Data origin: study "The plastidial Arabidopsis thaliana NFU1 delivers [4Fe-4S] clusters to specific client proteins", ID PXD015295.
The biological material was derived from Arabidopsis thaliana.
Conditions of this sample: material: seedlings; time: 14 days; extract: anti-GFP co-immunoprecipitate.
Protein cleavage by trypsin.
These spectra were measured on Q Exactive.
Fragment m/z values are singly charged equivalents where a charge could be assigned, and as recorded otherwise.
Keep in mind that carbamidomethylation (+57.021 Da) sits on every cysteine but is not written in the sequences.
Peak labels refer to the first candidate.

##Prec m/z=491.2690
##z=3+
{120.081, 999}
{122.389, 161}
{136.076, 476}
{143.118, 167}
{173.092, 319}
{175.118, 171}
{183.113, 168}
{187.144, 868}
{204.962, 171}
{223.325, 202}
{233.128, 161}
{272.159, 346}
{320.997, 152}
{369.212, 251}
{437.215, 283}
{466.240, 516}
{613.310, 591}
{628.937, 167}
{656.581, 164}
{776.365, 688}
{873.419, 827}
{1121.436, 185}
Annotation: imm F = 120.081, imm Y = 136.076, internal TA = 173.092, y1 = 175.118, a2 = 187.144, internal TAV = 272.159, b4-H2O = 369.212, y7 2+ = 437.215, y4 = 466.240, y5 = 613.310, y6 = 776.365, y7 = 873.419
Sequences that fit:
1) TITAVIPYFGYAR (confidence 90%)
PTMs: none; Formula: C71H106N16O18; Precursor mass error: -1.3 ppm; Matched intensity: 79%; Bond coverage: 5 of 12; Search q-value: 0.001; Observed mass: 1470.785 Da; Residues the ladder does not order: T1-I6, G10-A12